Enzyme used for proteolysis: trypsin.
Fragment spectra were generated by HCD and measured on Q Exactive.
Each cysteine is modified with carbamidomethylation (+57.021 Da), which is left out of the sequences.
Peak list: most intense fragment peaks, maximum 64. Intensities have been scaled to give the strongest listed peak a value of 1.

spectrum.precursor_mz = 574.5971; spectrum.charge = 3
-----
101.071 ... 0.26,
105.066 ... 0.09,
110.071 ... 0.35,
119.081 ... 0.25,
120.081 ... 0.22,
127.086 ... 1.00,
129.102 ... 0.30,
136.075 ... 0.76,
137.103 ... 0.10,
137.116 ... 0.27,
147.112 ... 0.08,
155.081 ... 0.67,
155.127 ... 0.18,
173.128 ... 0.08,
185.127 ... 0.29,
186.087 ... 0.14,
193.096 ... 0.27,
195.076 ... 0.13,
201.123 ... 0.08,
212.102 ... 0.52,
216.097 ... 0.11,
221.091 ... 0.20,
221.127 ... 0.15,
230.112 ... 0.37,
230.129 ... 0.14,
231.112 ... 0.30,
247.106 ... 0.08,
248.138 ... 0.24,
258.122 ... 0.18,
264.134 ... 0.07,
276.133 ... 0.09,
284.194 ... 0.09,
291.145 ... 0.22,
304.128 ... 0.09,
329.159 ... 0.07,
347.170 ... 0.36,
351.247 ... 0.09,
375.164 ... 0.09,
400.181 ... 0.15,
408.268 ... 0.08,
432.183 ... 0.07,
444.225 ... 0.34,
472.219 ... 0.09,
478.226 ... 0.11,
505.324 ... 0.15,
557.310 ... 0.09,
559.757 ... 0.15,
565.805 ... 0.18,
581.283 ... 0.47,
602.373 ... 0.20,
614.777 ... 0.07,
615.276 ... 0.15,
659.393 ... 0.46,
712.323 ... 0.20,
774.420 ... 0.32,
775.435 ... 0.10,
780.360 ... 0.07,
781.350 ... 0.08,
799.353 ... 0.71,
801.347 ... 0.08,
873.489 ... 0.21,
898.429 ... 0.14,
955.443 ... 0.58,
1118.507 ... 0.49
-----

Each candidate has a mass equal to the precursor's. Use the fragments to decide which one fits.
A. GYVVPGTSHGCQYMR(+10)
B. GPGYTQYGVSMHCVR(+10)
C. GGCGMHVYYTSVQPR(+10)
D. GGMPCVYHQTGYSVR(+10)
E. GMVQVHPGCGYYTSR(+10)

The answer is B.

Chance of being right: 99%
Ions assigned: 127.086 (a2) | 136.075 (imm. Y) | 799.353 (y6) | 155.081 (b2) | 955.443 (y8) | 212.102 (b3) | 1118.507 (y9) | 581.283 (y4) | 230.112 (TQ internal) | 347.170 (a4) | 110.071 (imm. H) | 444.225 (y3) | 185.127 (y1) | 193.096 (GY-CO internal) | 101.071 (imm. Q) | 291.145 (y4^2) | 221.091 (GY internal) | 712.323 (y5) | 400.181 (y6^2) | 615.276 (y10-NH3^2) | 559.757 (y9^2) | 898.429 (y7) | 478.226 (y8^2) | 375.164 (b4) | 284.194 (y2) | 781.350 (y6-H2O) | 614.777 (y10-H2O^2)